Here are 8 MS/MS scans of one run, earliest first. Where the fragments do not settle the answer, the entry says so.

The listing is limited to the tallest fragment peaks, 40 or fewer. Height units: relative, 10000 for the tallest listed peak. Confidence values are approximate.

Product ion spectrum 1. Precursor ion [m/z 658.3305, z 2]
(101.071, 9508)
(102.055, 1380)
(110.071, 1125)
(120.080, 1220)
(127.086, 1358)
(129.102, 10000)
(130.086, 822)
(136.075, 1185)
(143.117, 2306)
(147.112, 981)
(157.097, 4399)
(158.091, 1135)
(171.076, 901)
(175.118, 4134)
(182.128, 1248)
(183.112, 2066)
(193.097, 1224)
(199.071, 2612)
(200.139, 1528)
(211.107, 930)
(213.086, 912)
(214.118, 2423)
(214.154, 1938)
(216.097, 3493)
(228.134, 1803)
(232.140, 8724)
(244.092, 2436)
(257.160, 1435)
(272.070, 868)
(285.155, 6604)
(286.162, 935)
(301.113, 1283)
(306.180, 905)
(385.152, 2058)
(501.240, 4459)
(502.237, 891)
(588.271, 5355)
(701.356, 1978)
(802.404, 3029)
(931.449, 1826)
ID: (cam)-GEGAEVDVNLQK (confidence 35%)
Ions assigned: 147.112 -> y1 +K, 244.092 -> b2 +(cam)-GE, 301.113 -> b3 +G, 129.102 -> y1-H2O, 130.086 -> y1-NH3, 257.160 -> y2-H2O, 216.097 -> a2, 101.071 -> imm Q, 102.055 -> imm E

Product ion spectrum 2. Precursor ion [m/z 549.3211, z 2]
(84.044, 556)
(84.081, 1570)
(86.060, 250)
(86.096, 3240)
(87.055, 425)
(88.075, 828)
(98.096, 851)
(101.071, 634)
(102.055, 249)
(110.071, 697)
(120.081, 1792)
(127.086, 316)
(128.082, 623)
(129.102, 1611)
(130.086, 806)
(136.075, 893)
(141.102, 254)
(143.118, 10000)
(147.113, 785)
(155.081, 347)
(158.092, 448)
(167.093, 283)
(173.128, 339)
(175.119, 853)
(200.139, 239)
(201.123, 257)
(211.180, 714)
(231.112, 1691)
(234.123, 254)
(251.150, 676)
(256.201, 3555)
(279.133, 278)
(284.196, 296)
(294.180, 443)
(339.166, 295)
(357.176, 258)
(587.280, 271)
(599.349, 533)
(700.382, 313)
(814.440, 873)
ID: unidentified

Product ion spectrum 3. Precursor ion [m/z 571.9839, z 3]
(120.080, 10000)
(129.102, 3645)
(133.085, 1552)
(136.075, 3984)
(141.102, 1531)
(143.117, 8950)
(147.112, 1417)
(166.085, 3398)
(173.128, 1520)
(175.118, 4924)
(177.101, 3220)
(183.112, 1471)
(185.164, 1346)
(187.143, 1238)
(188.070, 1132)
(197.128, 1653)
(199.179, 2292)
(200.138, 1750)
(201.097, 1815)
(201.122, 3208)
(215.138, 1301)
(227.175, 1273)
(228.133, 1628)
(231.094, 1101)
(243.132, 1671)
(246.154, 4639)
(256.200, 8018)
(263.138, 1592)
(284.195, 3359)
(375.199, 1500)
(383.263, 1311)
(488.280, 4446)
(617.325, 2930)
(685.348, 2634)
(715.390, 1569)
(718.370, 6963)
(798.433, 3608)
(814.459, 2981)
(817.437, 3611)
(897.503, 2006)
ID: KQE(cam)LELVVTELEAR (confidence 15%); else KQELE(cam)LVVTELEAR (confidence 15%); else (cam)-KQELELVVTELEAR (confidence 10%)
The fragments leave the site open.
Ions assigned under the best match: 175.118 -> y1 +R, 246.154 -> y2 +A, 375.199 -> y3 +E, 488.280 -> y4 +L, 617.325 -> y5 +E, 718.370 -> y6 +T, 817.437 -> y7 +V, 685.348 -> b5, 798.433 -> b6 +L, 897.503 -> b7 +V, 120.080 -> b2-H2O(2+)

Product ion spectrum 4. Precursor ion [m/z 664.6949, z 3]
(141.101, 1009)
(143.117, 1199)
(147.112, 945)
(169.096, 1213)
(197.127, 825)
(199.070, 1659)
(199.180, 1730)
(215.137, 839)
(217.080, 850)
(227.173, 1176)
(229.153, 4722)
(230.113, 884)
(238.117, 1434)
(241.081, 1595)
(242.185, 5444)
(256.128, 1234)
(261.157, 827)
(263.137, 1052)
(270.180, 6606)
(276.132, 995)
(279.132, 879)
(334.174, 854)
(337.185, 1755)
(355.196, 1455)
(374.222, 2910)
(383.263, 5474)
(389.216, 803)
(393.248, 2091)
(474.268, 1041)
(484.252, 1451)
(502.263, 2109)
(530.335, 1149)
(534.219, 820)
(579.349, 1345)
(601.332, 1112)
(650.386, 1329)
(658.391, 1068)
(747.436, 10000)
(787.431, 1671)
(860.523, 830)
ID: (cam)-VLIFQEESEIPASVFVK (confidence 75%)
Ions assigned: 147.112 -> y1 +K, 393.248 -> y3 +FV, 197.127 -> y3(2+), 579.349 -> y5 +SV, 650.386 -> y6 +A, 747.436 -> y7 +P, 374.222 -> y7(2+), 860.523 -> y8 +I, 270.180 -> b2 +(cam)-VL, 383.263 -> b3 +I, 530.335 -> b4 +F, 658.391 -> b5 +Q, 787.431 -> b6 +E, 229.153 -> y2-NH3, 242.185 -> a2, 141.101 -> internal-PA-CO, 169.096 -> internal-PA, 199.070 -> internal-ES-H2O, 199.180 -> internal-LI-CO, 217.080 -> internal-ES, 227.173 -> internal-LI, 238.117 -> internal-PAS-H2O, 256.128 -> internal-PAS, 261.157 -> internal-IF, 276.132 -> internal-FQ, 334.174 -> internal-SVF, 355.196 -> internal-PASV, 389.216 -> internal-IFQ, 502.263 -> internal-PASVF, 534.219 -> internal-FQEE, 601.332 -> internal-PASVFV

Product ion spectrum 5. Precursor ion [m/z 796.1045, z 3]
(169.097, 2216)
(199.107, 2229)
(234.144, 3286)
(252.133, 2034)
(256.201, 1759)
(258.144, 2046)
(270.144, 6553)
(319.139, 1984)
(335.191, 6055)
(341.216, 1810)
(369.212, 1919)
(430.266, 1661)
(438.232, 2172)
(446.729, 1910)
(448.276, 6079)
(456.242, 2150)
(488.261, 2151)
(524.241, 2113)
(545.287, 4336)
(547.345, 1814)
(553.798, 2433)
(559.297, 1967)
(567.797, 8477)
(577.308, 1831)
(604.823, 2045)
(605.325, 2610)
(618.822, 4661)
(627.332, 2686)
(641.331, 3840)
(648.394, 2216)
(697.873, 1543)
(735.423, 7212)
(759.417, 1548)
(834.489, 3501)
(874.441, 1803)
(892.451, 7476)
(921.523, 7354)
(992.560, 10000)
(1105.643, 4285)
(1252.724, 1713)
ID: none found

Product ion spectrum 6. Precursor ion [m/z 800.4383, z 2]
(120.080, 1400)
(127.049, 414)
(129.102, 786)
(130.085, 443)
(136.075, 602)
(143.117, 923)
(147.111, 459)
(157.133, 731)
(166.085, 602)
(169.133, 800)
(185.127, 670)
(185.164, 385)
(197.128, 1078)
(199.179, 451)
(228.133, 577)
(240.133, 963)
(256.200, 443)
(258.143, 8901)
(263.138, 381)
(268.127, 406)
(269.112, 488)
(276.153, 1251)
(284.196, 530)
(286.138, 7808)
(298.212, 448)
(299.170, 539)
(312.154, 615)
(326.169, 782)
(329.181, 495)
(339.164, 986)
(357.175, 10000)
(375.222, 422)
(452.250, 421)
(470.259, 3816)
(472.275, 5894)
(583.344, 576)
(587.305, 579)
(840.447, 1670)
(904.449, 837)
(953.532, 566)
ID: (cam)-DLAILLGM(ox)LDPVEK (confidence 70%)
Ions assigned: 147.111 -> y1 +K, 276.153 -> y2 +E, 375.222 -> y3 +V, 472.275 -> y4 +P, 587.305 -> y5 +D, 904.449 -> y8 +GM(ox)L, 286.138 -> b2 +(cam)-DL, 357.175 -> b3 +A, 470.259 -> b4 +I, 583.344 -> b5 +L, 129.102 -> y1-H2O, 130.085 -> y1-NH3, 840.447 -> y8-CH4SO, 953.532 -> y9-CH4SO, 268.127 -> b2-H2O, 339.164 -> b3-H2O, 452.250 -> b4-H2O, 258.143 -> a2, 329.181 -> a3, 157.133 -> internal-LA-CO, 169.133 -> internal-PV-CO, 185.127 -> internal-LA, 197.128 -> internal-PV, 284.196 -> internal-LLG, 298.212 -> internal-LAI, 312.154 -> internal-DPV, 326.169 -> internal-LDP

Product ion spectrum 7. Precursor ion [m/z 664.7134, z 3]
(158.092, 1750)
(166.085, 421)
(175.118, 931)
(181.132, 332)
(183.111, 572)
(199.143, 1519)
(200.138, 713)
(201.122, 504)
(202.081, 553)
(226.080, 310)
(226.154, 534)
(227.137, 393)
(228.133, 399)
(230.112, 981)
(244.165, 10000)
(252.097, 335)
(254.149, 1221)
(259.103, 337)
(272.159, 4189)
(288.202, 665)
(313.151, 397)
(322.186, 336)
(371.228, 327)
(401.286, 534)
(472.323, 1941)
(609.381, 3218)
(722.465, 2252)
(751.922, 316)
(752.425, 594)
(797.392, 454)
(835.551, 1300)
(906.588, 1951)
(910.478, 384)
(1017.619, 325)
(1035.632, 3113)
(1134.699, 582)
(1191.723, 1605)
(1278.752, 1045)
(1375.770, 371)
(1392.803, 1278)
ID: (cam)-TLVTQNSGVEALIHAILR (confidence 75%)
Ions assigned: 175.118 -> y1 +R, 288.202 -> y2 +L, 401.286 -> y3 +I, 472.323 -> y4 +A, 609.381 -> y5 +H, 722.465 -> y6 +I, 835.551 -> y7 +L, 906.588 -> y8 +A, 1035.632 -> y9 +E, 1134.699 -> y10 +V, 1191.723 -> y11 +G, 1278.752 -> y12 +S, 1392.803 -> y13 +N, 272.159 -> b2 +(cam)-TL, 371.228 -> b3 +V, 158.092 -> y1-NH3, 1017.619 -> y9-H2O, 1375.770 -> y13-NH3, 751.922 -> y14-H2O(2+), 254.149 -> b2-H2O, 244.165 -> a2, 183.111 -> internal-VT-H2O, 201.122 -> internal-VT, 202.081 -> internal-NS, 230.112 -> internal-TQ, 259.103 -> internal-NSG, 322.186 -> internal-IHA

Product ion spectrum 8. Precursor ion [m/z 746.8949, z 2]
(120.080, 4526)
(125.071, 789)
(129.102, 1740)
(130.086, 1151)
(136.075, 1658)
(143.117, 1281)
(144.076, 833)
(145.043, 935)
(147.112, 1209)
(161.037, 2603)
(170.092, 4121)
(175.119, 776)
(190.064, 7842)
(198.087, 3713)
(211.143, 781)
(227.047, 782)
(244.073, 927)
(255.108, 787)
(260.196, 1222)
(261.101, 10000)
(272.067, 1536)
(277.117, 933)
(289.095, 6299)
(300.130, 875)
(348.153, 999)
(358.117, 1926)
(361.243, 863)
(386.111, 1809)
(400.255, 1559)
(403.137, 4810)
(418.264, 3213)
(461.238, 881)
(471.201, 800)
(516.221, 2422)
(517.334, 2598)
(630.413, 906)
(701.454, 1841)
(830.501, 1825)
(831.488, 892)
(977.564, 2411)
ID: (cam)-C(cam)ANLFEALVGTLK (confidence 55%)
Ions assigned: 147.112 -> y1 +K, 260.196 -> y2 +L, 361.243 -> y3 +T, 418.264 -> y4 +G, 517.334 -> y5 +V, 630.413 -> y6 +L, 701.454 -> y7 +A, 830.501 -> y8 +E, 977.564 -> y9 +F, 289.095 -> b2 +(cam)-C(cam)A, 403.137 -> b3 +N, 516.221 -> b4 +L, 129.102 -> y1-H2O, 130.086 -> y1-NH3, 400.255 -> y4-H2O, 386.111 -> b3-NH3, 190.064 -> a1, 261.101 -> a2, 277.117 -> internal-FE, 348.153 -> internal-FEA, 461.238 -> internal-LFEA, 120.080 -> imm F

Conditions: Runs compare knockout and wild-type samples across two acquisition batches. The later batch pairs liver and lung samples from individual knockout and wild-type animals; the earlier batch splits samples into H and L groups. Recorded for this sample: genotype: wild type. The proteins had been digested by trypsin. The data were collected using HCD fragmentation.